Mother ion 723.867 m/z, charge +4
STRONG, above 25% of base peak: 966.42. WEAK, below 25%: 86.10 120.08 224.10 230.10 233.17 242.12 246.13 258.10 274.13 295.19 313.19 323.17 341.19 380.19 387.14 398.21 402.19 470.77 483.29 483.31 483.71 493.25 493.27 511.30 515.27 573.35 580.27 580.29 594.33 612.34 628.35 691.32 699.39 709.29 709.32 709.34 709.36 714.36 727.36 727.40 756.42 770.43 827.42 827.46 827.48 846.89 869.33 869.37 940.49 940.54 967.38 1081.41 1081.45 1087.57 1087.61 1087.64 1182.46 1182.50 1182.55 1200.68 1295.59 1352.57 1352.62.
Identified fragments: 86.10 Imm-L/I, 120.08 Imm-F, 224.10 internal-PGS-H2O, 230.10 internal-PC(+57.02)-CO, 242.12 internal-PGS, 246.13 a2, 258.10 internal-PC(+57.02), 313.19 internal-LAAG, 341.19 internal-PGSV, 402.19 b3, 483.71 y8^2+, 493.25 y4, 511.30 internal-PGSVGI, 515.27 b4, 580.29 y5, 628.35 b5, 691.32 y6-H2O, 699.39 b6, 709.34 y6, 770.43 b7, 827.46 b8, 846.89 y16^2+, 869.37 y7, 940.54 b9, 966.42 y8, 1081.45 y9, 1087.61 b10, 1182.50 y10, 1200.68 b11, 1295.59 y11, 1352.62 y12
Assignment: C(+57.02)LQILAAGLFLPGSVGITDPC(+57.02)ESGNFR - very high
Share of listed intensity explained: 71%; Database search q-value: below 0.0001; Protein: Interleukin enhancer-binding factor 2 (ILF2, Q12905); Position in protein: 271-297; Measured neutral mass: 2891.439 Da; Residues whose order the peaks leave open: C1-Q3, P12-V15, G24-R27

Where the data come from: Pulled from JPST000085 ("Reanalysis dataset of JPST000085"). The sample material stems from Homo sapiens. Deep single-shot proteome profiling of a human induced pluripotent stem cell line using a two-meter monolithic silica C18 capillary column without prefractionation. There are no experimental groups; runs appear to be repeated analyses of three samples. Digestion enzyme: trypsin. MS used: TripleTOF 5600.